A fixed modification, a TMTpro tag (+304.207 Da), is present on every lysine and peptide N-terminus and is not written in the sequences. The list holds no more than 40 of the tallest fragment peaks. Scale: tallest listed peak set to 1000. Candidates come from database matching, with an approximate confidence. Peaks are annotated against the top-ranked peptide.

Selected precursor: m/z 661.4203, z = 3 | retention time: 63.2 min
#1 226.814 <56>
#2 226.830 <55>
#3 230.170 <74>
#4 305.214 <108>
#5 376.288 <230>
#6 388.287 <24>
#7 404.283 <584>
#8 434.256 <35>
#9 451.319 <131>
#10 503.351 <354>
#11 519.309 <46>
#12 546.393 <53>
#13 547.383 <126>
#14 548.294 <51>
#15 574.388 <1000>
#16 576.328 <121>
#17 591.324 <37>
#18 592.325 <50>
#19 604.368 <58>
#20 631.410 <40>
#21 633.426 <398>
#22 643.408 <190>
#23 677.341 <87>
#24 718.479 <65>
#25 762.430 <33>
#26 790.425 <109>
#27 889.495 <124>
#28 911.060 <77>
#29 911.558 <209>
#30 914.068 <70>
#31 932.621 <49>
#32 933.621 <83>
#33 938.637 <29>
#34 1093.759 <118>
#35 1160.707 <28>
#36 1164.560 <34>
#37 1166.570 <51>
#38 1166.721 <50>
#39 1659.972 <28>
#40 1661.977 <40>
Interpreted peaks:
mz,ion
451.32,y1+
1093.76,y4+
547.38,y4++
434.26,b1+
677.34,b3+
790.43,b4+
889.50,b5+
762.43,a4+
305.21,tag ion
Match: EENLVPLKK
Confidence in the match: very likely, 90%
Molecular formula: C72[13C]21H159N15[15N]6O24 | Precursor error: -0.1 ppm | Backbone bonds with an ion: 5 of 8 | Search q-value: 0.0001 | From protein: Uncharacterized protein (Bd0739, Q6MPV1) | Residues: 438-446 | Species: Bdellovibrio bacteriovorus

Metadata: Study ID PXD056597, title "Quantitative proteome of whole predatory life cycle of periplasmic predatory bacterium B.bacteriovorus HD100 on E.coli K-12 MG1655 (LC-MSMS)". The sample derives from Bdellovibrio bacteriovorus HD100. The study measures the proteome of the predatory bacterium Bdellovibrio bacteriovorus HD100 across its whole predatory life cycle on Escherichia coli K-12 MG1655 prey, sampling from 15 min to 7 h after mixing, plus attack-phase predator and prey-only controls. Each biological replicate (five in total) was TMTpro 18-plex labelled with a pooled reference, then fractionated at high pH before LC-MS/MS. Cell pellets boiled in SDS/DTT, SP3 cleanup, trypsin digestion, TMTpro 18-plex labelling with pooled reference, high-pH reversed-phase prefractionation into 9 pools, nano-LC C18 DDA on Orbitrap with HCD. The sample was digested using trypsin. MS used: Orbitrap Fusion Lumos.